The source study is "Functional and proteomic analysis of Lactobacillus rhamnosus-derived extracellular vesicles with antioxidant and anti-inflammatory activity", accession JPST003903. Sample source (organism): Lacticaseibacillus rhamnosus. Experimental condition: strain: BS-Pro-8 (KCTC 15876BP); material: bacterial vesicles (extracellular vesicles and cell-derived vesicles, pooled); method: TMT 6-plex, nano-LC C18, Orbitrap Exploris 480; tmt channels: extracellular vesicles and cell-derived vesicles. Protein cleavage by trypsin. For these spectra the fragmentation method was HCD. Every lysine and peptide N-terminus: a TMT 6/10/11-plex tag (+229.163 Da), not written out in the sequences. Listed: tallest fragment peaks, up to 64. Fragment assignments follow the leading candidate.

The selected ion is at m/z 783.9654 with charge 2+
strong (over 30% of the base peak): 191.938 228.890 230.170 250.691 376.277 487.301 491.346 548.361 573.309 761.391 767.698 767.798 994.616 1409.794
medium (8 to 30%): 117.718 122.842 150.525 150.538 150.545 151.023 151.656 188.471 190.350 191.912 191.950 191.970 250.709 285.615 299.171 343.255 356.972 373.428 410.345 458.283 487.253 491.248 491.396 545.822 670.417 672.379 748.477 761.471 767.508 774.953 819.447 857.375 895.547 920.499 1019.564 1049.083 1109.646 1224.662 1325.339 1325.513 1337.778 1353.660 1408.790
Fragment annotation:
m/z 376.277: y1
m/z 548.361: y3
m/z 748.477: y5
m/z 895.547: y6
m/z 994.616: y7
m/z 1109.646: y8
m/z 1224.662: y9
m/z 343.255: b1
m/z 458.283: b2
m/z 573.309: b3
m/z 672.379: b4
m/z 819.447: b5
m/z 920.499: b6
m/z 1019.564: b7
m/z 774.953: prec-H2O^2+
m/z 230.170: cleaved tag
Likeliest peptide: LDDVFTVTAK
Estimated probability: 99%
Modifications: only the fixed ones
Chemical formula: C66[13C]8H121N13[15N]2O21
Monoisotopic mass: 1565.9071 Da
Explained intensity: 34%
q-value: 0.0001
Protein match: Manganese transport regulator (BWR10_03545, A0A0E3D232)
Location: 175-184
Taxon: Lacticaseibacillus rhamnosus